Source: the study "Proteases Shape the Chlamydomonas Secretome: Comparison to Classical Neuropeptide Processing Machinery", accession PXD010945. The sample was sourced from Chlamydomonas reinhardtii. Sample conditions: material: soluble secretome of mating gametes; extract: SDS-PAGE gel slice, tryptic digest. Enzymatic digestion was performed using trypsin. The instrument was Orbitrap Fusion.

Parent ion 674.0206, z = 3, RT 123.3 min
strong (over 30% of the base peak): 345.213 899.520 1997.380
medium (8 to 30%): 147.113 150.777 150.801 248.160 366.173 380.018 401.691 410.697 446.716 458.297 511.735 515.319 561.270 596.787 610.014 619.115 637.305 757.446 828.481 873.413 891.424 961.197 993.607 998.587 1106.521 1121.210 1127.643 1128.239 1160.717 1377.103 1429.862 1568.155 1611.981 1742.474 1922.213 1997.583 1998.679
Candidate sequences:
* M[Oxidation]SGIATATAAMVAALEGLPTK [0.98]
Chemical formula: C86H150N22O29S2
Cleavages seen: 10 of 20
Measured neutral mass: 2019.040 Da
Order not fixed by the main ion series: M1-A10, L15-E16
Peak assignments: 147.113 is y1, 248.160 is y2, 345.213 is y3, 458.297 is y4, 515.319 is y5, 757.446 is y7, 828.481 is y8, 899.520 is y9, 998.587 is y10, 891.424 is b10, 873.413 is b10-H2O